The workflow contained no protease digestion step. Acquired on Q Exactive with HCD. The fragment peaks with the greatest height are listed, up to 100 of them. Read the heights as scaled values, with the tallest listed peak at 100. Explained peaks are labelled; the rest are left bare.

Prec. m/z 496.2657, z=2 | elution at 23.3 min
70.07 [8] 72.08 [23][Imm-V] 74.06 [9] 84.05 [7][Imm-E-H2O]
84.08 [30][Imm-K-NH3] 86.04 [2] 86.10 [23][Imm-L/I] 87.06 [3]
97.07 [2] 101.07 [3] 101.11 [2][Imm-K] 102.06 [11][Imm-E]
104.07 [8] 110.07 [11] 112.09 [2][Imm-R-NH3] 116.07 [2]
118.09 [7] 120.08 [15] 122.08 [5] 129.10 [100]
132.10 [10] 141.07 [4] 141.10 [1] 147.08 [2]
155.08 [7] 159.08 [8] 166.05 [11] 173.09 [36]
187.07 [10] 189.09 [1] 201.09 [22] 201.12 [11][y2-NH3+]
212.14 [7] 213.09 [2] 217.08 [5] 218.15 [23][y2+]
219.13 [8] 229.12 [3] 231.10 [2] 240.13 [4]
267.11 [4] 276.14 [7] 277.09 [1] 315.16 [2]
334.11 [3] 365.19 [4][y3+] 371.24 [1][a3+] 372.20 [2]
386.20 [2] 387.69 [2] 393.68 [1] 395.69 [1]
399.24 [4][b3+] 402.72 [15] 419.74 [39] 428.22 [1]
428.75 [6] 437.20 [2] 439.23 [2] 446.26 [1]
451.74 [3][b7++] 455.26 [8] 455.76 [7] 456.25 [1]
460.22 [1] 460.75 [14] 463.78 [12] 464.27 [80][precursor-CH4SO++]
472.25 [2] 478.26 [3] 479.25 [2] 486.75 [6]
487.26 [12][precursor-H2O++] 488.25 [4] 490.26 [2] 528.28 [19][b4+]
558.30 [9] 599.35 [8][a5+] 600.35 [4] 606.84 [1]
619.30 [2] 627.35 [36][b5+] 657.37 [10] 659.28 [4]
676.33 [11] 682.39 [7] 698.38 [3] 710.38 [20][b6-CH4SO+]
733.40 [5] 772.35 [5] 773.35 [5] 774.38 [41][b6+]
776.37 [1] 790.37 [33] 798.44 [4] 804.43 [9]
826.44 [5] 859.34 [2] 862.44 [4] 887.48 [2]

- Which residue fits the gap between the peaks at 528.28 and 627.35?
  The gap equals 99.07 and corresponds to valine (V), which has a residue mass of 99.07.

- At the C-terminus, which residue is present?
  A, that is, alanine.

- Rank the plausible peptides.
  REIEVM(ox)KA (99%)